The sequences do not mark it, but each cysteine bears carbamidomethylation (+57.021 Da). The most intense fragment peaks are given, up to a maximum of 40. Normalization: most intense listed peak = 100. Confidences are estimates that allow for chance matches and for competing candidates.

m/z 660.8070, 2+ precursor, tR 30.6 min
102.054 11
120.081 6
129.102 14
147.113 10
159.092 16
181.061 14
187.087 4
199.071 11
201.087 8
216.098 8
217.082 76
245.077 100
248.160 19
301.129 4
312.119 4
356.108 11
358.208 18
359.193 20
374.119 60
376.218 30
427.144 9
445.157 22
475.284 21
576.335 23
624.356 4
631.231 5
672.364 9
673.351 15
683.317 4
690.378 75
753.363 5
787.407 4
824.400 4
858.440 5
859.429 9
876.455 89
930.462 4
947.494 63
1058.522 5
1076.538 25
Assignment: DEEAWNTVQTK (99%)
Monoisotopic mass: 1319.5994 Da | Bond coverage: 9 of 10 | Source protein: Uncharacterized protein (SMACR_02812, A0A8S8ZVF3) | Taxon: Sordaria macrospora
Peak identities:
ion	m/z
E immonium	102.054
y1-H2O	129.102
y1	147.113
W immonium	159.092
internal EA	201.087
internal NT	216.098
a2	217.082
b2	245.077
y2	248.160
internal WN	301.129
b3-H2O	356.108
y3-H2O	358.208
y3-NH3	359.193
b3	374.119
y3	376.218
b4-H2O	427.144
b4	445.157
y4	475.284
y5	576.335
b5	631.231
y6-H2O	672.364
y6-NH3	673.351
y6	690.378
y7-H2O	858.440
y7-NH3	859.429
y7	876.455
y8-NH3	930.462
y8	947.494
y9-H2O	1058.522
y9	1076.538

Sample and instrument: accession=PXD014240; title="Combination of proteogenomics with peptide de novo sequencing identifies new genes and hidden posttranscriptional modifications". The sample material stems from Sordaria macrospora. Recorded for this sample: strain: R19027 (wild type); genotype: wild type; genome: PRJNA391581; material: mycelium; time: 7 days; medium: BMM liquid medium; method: trypsin digestion, pH 8. Cleavage enzyme: trypsin.